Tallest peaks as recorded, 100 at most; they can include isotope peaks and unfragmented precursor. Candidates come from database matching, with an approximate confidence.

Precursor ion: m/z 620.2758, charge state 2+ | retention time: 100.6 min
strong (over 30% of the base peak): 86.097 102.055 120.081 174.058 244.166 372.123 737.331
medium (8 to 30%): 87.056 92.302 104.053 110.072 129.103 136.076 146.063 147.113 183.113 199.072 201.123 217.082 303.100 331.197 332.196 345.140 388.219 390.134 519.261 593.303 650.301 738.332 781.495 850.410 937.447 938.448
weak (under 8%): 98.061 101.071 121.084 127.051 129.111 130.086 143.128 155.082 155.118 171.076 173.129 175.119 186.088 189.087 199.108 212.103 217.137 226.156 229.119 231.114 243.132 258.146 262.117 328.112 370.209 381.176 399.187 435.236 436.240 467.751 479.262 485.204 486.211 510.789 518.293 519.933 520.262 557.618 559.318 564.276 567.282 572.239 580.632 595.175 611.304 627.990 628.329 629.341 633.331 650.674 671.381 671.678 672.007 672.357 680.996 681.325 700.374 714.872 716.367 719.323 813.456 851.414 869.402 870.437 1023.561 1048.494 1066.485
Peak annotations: 147.113 y1, 244.166 y2, 331.197 y3, 388.219 y4, 519.261 y5, 650.301 y6, 737.331 y7, 850.410 y8, 937.447 y9, 1066.485 y10, 174.058 b1, 303.100 b2, 390.134 b3, 129.103 y1-H2O, 130.086 y1-NH3, 226.156 y2-H2O, 370.209 y4-H2O, 719.323 y7-H2O, 372.123 b3-H2O, 485.204 b4-H2O, 572.239 b5-H2O, 146.063 a1, 173.129 int(SI-CO), 183.113 int(SI-H2O), 189.087 int(ES-CO), 199.072 int(ES-H2O), 201.123 int(SI), 217.082 int(ES), 86.097 immonium L/I, 102.055 immonium E, 104.053 immonium M, 520.262 y5 isotope, 738.332 y7 isotope, 851.414 y8 isotope, 938.448 y9 isotope
Sequence: [Acetyl]-MESISMMGSPK
Estimated confidence: 99%
Elemental formula: C50H86N12O18S3
Theoretical neutral mass: 1238.5345 Da
Explained intensity: 61%
From protein: Metalloreductase STEAP2 (Steap2, Q8BWB6)
Precursor neutral mass: 1238.537 Da
Order taken from the database: none

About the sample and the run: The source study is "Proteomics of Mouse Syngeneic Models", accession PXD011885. The sample originates from Mus musculus. The sample: strain: CT26; tumor type: colorectal cancer; extract: membrane-enriched fraction. The digesting enzyme was trypsin. Run on Q Exactive, fragmented with HCD.